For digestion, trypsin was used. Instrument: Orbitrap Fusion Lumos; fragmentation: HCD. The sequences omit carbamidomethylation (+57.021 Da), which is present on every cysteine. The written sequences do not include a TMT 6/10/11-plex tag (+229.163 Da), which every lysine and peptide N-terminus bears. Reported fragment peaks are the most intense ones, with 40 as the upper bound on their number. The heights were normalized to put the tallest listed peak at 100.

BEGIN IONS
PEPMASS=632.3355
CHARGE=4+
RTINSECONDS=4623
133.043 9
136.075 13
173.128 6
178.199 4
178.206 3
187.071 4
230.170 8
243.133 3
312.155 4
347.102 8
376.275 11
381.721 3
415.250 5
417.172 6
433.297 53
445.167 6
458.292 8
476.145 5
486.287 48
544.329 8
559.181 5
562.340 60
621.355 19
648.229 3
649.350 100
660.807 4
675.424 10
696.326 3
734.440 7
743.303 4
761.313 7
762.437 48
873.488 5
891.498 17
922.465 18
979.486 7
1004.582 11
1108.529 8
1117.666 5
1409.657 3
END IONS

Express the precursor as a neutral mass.
2525.313 Da [(m/z − 1.00728) × 4].

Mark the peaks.
376.275 = y1, 433.297 = y2, 562.340 = y3, 675.424 = y4, 891.498 = y6, 1004.582 = y7, 1117.666 = y8, 415.250 = b3, 486.287 = b4, 649.350 = b5, 762.437 = b6, 922.465 = b7, 979.486 = b8, 1108.529 = b9, 1409.657 = b12, 544.329 = y3-H2O, 873.488 = y6-H2O, 458.292 = a4, 621.355 = a5, 734.440 = a6, 187.071 = internal-GE, 243.133 = internal-IE, 347.102 = internal-CGE, 476.145 = internal-CGEE, 133.043 = immonium C(cam), 136.075 = immonium Y, 230.170 = cleaved tag

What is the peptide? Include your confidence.
* GAGAYICGEETALIESIEGK - firm, 99%

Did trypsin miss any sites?
No missed sites.

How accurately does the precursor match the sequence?
From the calculated m/z, 632.3345, an error of +1.6 ppm follows.